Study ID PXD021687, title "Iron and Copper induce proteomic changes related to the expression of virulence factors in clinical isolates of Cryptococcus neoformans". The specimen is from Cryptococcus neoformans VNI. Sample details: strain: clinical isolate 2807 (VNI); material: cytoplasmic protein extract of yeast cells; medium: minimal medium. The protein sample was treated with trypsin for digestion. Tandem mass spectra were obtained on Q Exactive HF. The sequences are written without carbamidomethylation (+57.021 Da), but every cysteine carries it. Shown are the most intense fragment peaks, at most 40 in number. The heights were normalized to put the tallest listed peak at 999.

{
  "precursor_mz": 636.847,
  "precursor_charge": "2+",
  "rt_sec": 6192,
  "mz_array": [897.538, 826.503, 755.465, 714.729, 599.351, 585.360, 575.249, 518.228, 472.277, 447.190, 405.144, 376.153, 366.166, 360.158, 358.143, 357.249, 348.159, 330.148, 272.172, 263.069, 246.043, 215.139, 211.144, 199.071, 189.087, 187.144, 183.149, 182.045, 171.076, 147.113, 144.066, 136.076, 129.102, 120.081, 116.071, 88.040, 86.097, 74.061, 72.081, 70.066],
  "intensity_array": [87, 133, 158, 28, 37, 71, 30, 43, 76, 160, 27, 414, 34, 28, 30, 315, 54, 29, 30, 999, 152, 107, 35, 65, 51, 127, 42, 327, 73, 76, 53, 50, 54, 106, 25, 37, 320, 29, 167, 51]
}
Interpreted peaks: {"y1 +K": 147.113, "y3 +PL": 357.249, "y4 +D": 472.277, "y5 +L": 585.360, "y7 +GI": 755.465, "y8 +A": 826.503, "y9 +A": 897.538, "b2 +DM[+15.9949]": 263.069, "b3 +I": 376.153, "b4 +A": 447.190, "b5 +A": 518.228, "b6 +G": 575.249, "y1-H2O": 129.102, "b2-CH4SO": 199.071, "b3-H2O": 358.143, "a1": 88.040, "a3": 348.159, "internal-PL-CO": 183.149, "internal-PL": 211.144, "imm P": 70.066, "imm L/I": 86.097}
Proposed peptide: DM[+15.9949]IAAGILDPLK
Estimated probability: 0.99
Elemental formula: C56H97N13O18S; Theoretical neutral mass: 1271.6795 Da; Share of listed intensity explained: 69%; Bonds covered: 9 of 11; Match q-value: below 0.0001; From protein: Hsp60-like protein (CNAG_03891, J9VJ21); Residues: 520-531; Neutral mass: 1271.679 Da